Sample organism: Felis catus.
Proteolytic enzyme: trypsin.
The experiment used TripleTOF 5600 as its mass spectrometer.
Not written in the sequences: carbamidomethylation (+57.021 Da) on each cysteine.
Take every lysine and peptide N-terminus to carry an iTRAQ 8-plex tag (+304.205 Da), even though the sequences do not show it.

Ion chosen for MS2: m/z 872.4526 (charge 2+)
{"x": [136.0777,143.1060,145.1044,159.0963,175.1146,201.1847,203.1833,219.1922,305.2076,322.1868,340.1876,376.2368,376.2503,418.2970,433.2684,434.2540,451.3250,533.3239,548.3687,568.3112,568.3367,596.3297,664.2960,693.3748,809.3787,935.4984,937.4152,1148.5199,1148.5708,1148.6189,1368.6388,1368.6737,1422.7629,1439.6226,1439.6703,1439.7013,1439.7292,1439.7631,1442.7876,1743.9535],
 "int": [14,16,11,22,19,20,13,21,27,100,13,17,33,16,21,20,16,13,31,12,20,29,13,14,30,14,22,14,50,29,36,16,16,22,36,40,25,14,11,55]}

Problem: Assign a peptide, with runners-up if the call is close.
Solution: {"AGYPLEQPFDFR": "very high"}

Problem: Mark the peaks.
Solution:
  136.0777 Imm-Y
  175.1146 y1
  322.1868 y2
  376.2503 b1
  433.2684 b2
  568.3367 a3
  596.3297 b3
  664.2960 y5-17
  693.3748 b4
  809.3787 y6
  935.4984 b6
  1148.5708 y9
  1368.6737 y11

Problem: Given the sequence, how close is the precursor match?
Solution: We calculate m/z 872.4540, so the error is -1.6 ppm.